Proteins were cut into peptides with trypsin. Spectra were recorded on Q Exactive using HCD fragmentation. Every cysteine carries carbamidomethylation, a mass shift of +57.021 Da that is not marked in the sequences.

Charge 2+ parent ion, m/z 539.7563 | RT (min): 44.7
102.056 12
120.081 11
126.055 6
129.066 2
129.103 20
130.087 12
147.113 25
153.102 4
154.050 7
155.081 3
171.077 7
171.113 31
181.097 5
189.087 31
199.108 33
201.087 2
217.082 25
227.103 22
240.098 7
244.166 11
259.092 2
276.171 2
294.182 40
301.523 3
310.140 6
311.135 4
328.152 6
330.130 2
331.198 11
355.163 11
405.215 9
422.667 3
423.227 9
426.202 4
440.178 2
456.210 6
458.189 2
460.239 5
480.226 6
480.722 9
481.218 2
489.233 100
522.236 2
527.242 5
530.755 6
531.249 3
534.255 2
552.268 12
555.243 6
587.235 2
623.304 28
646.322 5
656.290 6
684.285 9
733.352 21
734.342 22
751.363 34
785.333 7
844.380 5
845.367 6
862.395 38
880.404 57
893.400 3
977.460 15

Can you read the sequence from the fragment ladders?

From precursor m/z 539.7563 and charge 2+, the neutral mass comes to 1077.498 Da.

y ladder, starting at 19.018 for water plus a proton, read from the C-terminus:
y1 147.113: +128.095 = K
y2 294.182: +147.069 = F
y3 423.227: +129.045 = E
y4 552.268: +129.041 = E
y5 623.304: +71.036 = A
y6 751.363: +128.059 = Q
y7 880.404: +129.041 = E
y8 977.460: +97.056 = P
Delta mass, final y ion to intact peptide (MH+): 101.05 = T

b series, read from the N-terminus, starting from a proton (1.007):
b2 199.108: +198.101 = a gap, perhaps P + T
b3 328.152: +129.044 = E
b4 456.210: +128.058 = Q
b5 527.242: +71.032 = A
b6 656.290: +129.048 = E
b7 785.333: +129.043 = E
Mass difference, last b ion to MH+ minus H2O: 275.16 = a gap, perhaps F + K

The spectrum matches TPEQAEEFK, whose calculated mass is 1077.498 Da.

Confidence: very high
Assigned peaks: immonium E at 102.056, immonium F at 120.081, y1-H2O at 129.103, y1-NH3 at 130.087, y1 at 147.113, a2 at 171.113, b2-H2O at 181.097, b2 at 199.108, internal AE at 201.087, internal PE at 227.103, internal EE at 259.092, y2-H2O at 276.171, y2 at 294.182, b3-H2O at 310.140, b3 at 328.152, internal AEE at 330.130, internal PEQ at 355.163, y3-H2O at 405.215, y3 at 423.227, internal PEQA at 426.202, b4 at 456.210, internal EQAE at 458.189, y8-H2O++ at 480.226, y8-NH3++ at 480.722, y8++ at 489.233, b5 at 527.242, parent-H2O++ at 530.755, parent-NH3++ at 531.249, y4-H2O at 534.255, y4 at 552.268, internal PEQAE at 555.243, y5 at 623.304, b6 at 656.290, internal PEQAEE at 684.285, y6-H2O at 733.352, y6-NH3 at 734.342, y6 at 751.363, b7 at 785.333, y7-H2O at 862.395, y7 at 880.404, y8 at 977.460